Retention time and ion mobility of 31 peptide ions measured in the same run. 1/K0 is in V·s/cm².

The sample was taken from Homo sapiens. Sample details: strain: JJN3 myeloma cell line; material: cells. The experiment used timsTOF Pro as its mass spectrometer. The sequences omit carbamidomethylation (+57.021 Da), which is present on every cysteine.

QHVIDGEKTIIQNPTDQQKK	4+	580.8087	43.9	0.857
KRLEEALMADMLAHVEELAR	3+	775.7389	105.2	1.041
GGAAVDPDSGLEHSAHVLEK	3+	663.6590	57.1	0.881
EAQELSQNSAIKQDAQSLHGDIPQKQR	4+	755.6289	56.4	0.967
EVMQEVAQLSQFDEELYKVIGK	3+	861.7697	111.6	1.031
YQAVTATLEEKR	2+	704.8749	44.5	0.999
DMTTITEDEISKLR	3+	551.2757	88.2	0.786
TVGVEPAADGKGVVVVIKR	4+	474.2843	63.7	0.802
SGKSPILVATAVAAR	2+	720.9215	59.1	0.990
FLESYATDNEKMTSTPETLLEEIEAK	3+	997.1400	103.1	1.049
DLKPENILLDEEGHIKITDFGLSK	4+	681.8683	99.7	0.907
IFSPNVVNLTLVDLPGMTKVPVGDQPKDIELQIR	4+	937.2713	107.8	1.075
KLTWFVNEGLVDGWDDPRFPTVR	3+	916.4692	102.6	1.002
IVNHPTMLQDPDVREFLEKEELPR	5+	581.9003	89.9	0.890
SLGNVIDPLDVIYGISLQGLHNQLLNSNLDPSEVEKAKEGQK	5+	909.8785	112.9	1.070
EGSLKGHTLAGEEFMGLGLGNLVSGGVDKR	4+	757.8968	93.3	1.004
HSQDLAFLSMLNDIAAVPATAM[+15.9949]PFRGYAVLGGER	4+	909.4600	112.2	1.120
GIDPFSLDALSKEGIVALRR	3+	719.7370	99.2	0.979
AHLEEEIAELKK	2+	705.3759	73.2	0.987
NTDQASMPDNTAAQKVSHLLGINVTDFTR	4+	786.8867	99.3	0.952
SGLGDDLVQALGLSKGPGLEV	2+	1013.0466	110.7	1.141
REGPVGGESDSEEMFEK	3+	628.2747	51.6	0.791
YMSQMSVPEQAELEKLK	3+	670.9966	78.2	0.910
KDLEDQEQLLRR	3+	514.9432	46.2	0.789
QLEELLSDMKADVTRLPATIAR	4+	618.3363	102.7	0.895
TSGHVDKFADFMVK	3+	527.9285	60.1	0.800
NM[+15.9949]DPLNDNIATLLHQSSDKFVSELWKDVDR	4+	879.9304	110.4	1.065
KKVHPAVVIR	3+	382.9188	11.8	0.790
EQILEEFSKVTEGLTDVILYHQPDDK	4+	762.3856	113.9	0.970
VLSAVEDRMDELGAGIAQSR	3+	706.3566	86.0	0.961
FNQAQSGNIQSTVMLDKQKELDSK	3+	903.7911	61.6	1.013